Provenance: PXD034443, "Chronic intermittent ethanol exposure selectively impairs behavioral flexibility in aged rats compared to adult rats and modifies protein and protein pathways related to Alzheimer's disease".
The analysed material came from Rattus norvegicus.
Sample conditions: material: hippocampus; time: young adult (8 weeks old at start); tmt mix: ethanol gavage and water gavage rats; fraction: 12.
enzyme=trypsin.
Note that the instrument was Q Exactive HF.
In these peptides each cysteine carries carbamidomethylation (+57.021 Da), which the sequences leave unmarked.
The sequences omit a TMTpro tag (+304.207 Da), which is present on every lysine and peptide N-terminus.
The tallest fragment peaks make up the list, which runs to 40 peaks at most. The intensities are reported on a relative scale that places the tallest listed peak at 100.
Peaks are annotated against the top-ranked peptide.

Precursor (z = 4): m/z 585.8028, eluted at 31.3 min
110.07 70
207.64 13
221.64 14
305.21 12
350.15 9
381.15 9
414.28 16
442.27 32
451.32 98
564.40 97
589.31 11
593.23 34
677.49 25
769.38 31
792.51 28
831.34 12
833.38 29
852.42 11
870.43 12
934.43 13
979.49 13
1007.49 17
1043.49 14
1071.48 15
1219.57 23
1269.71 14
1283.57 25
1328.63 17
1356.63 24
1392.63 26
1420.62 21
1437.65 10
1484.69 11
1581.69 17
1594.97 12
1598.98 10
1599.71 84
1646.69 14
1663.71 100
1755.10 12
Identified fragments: y(1) +K 451.32; y(2) +L 564.40; y(3) +I 677.49; y(4) +D 792.51; y(8) 1269.71; b(1) +H 442.27; b(1)++ 221.64; b(2) +M[Oxidation] 589.31; b(4) +ED 833.38; b(5) +T 934.43; b(6) +H 1071.48; b(8) +PD 1283.57; b(9) +H 1420.62; b(11) +QD 1663.71; b(4)-CH4SO 769.38; b(5)-CH4SO 870.43; b(6)-CH4SO 1007.49; b(8)-CH4SO 1219.57; b(9)-CH4SO 1356.63; b(10)-CH4SO 1484.69; b(11)-CH4SO 1599.71; b(11)-NH3 1646.69; a(1) 414.28; a(6) 1043.49; a(9) 1392.63; internal HPD 350.15; internal DHQ 381.15; internal PDHQD 593.23; immonium H 110.07; cleaved tag 305.21
Peptide: HM[Oxidation]EDTHPDHQDILK
Estimated confidence: 0.99
Runners-up: none found
PTMs: oxidation on M2
Elemental formula: C88[13C]14H160N24[15N]4O32S
Explained intensity: 88%
Bond coverage: 11 of 13
Observed mass: 2339.182 Da
Order not fixed by the main ion series: E3-D4, P7-D8